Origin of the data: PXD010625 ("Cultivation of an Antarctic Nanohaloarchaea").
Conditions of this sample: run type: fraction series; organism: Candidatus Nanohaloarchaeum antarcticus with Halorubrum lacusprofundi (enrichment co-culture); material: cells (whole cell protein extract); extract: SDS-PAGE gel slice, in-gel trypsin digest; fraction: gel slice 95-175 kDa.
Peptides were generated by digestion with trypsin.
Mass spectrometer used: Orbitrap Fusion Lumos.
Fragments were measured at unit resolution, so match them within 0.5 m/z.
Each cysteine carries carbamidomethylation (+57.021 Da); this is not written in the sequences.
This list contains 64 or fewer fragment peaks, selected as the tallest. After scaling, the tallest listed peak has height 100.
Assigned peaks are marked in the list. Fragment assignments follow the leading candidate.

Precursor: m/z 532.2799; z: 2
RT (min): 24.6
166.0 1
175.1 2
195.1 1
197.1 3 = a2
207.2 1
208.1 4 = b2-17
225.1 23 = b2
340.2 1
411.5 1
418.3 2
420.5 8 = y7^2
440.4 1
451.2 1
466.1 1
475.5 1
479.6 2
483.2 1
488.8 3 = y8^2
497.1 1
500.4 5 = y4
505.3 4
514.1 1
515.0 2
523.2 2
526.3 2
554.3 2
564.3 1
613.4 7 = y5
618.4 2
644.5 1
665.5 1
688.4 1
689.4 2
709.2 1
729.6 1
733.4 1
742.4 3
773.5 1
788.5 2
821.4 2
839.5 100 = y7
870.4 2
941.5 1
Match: SHPELPVER (99%)
Mods: none
Elemental formula: C46H74N14O15
Monoisotopic mass: 1062.5458 Da
Error: -0.5 ppm
Explained intensity: 73%
Bond coverage: 4 of 8
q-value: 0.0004
Neutral mass: 1062.545 Da
Order not shown by the fragments: P3-E4, P6-R9